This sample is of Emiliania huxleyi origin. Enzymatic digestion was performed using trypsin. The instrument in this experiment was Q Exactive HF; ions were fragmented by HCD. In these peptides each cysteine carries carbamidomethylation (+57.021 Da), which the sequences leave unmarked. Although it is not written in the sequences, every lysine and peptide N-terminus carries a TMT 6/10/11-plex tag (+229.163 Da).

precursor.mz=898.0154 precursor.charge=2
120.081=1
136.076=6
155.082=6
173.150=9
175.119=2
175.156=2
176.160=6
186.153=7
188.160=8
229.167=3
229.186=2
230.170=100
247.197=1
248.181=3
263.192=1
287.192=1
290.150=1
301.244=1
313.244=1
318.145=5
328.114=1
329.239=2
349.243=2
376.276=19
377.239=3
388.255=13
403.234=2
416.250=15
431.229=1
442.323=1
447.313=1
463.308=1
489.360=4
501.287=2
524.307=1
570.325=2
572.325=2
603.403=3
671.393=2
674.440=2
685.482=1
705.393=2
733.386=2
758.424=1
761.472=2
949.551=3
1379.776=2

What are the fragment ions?
y1	376.28
y2	489.36
y3	603.40
y4	674.44
y5	761.47
y7	949.55
y11	1379.78
b1	416.25
b3	570.33
b4	733.39
a1	388.26
a4	705.39
int(PGY)	318.15
int(PGYL)	431.23
imm Y	136.08
whole tag	230.17

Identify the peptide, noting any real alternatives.
WPGYLSTSANIK
How sure: confident

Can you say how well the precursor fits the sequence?
m/z (calc) = 898.0114; error = +4.5 ppm.

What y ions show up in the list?
y1, y2, y3, y4, y5, y7 and y11.